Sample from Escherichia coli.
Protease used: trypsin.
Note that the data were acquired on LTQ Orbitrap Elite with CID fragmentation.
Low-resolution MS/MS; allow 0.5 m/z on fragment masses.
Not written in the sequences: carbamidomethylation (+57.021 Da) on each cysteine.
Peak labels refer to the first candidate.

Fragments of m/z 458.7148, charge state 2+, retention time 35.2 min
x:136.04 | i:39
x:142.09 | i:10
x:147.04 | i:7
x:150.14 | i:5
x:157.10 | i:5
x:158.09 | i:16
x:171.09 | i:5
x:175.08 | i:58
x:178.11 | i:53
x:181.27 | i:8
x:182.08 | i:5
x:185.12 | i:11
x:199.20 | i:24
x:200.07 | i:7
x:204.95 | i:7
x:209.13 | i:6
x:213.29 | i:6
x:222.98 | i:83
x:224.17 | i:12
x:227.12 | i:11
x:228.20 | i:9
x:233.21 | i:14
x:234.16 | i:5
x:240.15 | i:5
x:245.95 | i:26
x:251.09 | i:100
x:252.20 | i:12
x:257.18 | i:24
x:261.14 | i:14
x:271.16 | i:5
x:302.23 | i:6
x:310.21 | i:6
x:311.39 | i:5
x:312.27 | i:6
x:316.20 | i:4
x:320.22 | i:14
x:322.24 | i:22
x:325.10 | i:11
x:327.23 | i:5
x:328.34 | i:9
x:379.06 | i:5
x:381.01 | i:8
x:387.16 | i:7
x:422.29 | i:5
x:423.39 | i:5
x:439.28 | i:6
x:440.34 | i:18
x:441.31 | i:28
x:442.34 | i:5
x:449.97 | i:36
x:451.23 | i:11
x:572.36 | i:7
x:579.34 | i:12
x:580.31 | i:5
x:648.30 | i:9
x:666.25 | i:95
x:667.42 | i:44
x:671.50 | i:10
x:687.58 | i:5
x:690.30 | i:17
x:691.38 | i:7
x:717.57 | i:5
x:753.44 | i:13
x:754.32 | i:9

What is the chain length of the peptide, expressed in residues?
7 residues in total.

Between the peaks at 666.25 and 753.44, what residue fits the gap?
The interval measures 87.19 and matches serine (S), residue mass 87.03.

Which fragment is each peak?
  175.08 y1
  322.24 y2
  579.34 y4
  666.25 y5
  753.44 y6
  251.09 b2
  157.10 y1-18
  158.09 y1-17
  648.30 y5-18
  233.21 b2-18
  320.22 b3-18
  222.98 a2
  310.21 a3
  449.97 precursor-18(2+)
  580.31 y4+i
  667.42 y5+i

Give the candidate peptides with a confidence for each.
YSSEQFR - 99%

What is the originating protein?
RNA polymerase-associated protein RapA (rapA, P60241), residues 135 to 141.

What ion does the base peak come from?
Ion b2 is the peak at m/z 251.09: the first 2 residues (YS), charge 1+.